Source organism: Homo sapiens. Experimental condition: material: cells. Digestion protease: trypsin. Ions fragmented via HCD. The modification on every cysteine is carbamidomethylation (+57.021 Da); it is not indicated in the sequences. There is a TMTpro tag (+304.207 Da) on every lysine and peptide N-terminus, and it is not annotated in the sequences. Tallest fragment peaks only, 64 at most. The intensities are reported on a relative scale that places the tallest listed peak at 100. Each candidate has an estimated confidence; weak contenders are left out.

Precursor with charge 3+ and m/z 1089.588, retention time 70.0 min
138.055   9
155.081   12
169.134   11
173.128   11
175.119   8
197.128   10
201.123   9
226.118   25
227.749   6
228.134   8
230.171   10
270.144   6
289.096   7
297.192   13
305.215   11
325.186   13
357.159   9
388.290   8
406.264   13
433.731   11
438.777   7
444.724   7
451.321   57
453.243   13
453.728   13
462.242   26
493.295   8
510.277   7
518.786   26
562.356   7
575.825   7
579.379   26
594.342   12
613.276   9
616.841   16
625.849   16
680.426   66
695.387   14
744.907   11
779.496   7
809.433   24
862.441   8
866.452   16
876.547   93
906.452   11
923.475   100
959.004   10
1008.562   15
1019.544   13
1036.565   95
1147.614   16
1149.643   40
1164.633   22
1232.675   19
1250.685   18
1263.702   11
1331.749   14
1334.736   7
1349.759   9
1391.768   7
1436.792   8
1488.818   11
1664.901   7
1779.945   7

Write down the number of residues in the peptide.
26 residues in total.

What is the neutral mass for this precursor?
The value is 3265.742 Da, the product of (m/z − 1.00728) and 3.

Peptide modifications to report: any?
No, nothing to report.

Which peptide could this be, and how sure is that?
TSTTNGGILTVSIDNPGAVQCPVTQK (98%)

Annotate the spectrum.
155.081 PG internal; 169.134 PV-CO internal; 173.128 TV-CO internal; 197.128 PV internal; 201.123 TV internal; 226.118 PGA internal; 228.134 VQ internal; 289.096 QC internal; 305.215 whole tag; 325.186 PGAV internal; 357.159 CPV internal; 406.264 b1+; 438.777 y5++; 451.321 y1+; 453.243 PGAVQ internal; 493.295 b2+; 510.277 y6-NH3++; 562.356 y2-NH3+; 579.379 y2+; 594.342 b3+; 613.276 PGAVQC internal; 680.426 y3+; 695.387 b4+; 744.907 y11++; 779.496 y4+; 809.433 b5+; 866.452 b6+; 876.547 y5+; 906.452 b7-NH3+; 923.475 b7+; 1008.562 a8+; 1036.565 b8+; 1147.614 y7-NH3+; 1149.643 b9+; 1164.633 y7+; 1232.675 b10-H2O+; 1250.685 b10+; 1263.702 y8+; 1331.749 b11-H2O+; 1334.736 y9+; 1349.759 b11+; 1391.768 y10+; 1436.792 b12+; 1488.818 y11+; 1664.901 b14+

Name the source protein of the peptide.
UAP56-interacting factor (FYTTD1, Q96QD9), residues 222 to 247.

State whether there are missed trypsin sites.
No, none.

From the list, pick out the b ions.
b1, b2, b3, b4, b5, b6, b7, b8, b9, b10, b11, b12 and b14.

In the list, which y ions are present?
y1, y2, y3, y4, y5, y7, y8, y9, y10 and y11.